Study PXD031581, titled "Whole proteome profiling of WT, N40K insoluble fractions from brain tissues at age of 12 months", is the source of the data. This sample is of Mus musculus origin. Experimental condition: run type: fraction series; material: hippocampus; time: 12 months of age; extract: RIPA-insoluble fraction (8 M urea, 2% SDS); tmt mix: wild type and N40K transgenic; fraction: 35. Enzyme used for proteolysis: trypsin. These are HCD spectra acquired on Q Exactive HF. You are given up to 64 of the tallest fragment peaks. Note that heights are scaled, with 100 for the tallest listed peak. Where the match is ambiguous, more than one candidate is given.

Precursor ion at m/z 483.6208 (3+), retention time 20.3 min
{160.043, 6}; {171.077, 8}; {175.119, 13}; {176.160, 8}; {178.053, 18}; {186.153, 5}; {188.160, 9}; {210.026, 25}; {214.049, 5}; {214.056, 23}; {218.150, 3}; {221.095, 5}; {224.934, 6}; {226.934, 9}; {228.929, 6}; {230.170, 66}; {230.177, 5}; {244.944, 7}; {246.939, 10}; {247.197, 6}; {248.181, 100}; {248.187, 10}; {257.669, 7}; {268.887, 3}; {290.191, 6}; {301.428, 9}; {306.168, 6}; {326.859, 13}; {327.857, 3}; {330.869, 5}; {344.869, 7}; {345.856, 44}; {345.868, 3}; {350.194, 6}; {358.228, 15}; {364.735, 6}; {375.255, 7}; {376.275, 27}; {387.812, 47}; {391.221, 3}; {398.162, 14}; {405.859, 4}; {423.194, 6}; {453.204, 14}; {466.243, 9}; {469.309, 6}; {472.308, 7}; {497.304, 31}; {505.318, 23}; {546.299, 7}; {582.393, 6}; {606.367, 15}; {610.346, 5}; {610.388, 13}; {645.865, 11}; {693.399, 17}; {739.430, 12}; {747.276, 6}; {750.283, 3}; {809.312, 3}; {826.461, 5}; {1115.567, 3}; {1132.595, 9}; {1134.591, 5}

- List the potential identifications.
  [TMT6plex]-QRLESTEK[TMT6plex], probability 99%

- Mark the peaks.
  230.170	cleaved tag
257.669	b2^2
358.228	b1
376.275	y1
497.304	b2-NH3
505.318	y2
606.367	y3
610.388	b3-NH3
693.399	y4
739.430	b4-NH3
826.461	b5-NH3

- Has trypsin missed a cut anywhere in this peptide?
  The enzyme failed to cut after R2, giving a count of 1.

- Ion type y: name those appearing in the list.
  y1, y2, y3 and y4.

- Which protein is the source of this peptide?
  Microtubule-associated serine/threonine-protein kinase 4 (Mast4, Q811L6), residues 1067 to 1074.